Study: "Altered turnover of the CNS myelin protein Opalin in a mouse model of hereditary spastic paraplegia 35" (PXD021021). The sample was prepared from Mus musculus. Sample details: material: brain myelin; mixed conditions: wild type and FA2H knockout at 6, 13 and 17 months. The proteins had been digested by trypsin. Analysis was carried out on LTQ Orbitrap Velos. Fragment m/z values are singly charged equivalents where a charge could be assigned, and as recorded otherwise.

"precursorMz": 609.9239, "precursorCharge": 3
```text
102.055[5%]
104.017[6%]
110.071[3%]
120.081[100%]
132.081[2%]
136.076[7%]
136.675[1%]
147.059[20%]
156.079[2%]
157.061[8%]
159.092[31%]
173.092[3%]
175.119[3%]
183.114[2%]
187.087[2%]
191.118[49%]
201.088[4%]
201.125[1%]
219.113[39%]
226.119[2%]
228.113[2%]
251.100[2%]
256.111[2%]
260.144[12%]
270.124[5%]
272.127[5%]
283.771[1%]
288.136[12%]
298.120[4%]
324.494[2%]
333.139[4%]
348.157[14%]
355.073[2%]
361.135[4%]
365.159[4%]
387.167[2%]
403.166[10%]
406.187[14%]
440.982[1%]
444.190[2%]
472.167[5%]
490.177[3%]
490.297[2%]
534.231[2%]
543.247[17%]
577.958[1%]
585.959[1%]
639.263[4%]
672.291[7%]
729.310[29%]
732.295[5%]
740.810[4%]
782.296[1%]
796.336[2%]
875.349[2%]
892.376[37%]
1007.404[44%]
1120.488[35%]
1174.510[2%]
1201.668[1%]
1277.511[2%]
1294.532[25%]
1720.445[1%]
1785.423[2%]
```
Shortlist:
1. FAEWC[+71.0371]LDYGEHGC[+71.0371]R (confidence 0.99)
Formula: C80H110N22O24S2
Share of listed intensity explained: 87%
Backbone bonds with an ion: 11 of 13
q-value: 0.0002
From protein: Glutathione S-transferase LANCL1 (Lancl1, O89112)
Species: Mus musculus
Measured neutral mass: 1826.750 Da
Peak assignments:
E immonium	102.055
H immonium	110.071
F immonium	120.081
Y immonium	136.076
W immonium	159.092
internal AE-CO	173.092
y1	175.119
a2	191.118
internal AE	201.088
b2	219.113
internal C[+71.0371]L-CO	260.144
y4^2+	272.127
internal C[+71.0371]L	288.136
internal WC[+71.0371]-CO	333.139
b3	348.157
internal WC[+71.0371]	361.135
y6^2+	365.159
internal AEW	387.167
internal C[+71.0371]LD	403.166
y3	406.187
internal EWC[+71.0371]-H2O	472.167
internal EWC[+71.0371]	490.177
b4	534.231
y4	543.247
y10-NH3^2+	639.263
y5	672.291
y6	729.310
y11-NH3^2+	732.295
y11^2+	740.810
y7-NH3	875.349
y7	892.376
y8	1007.404
y9	1120.488
y10-NH3	1277.511
y10	1294.532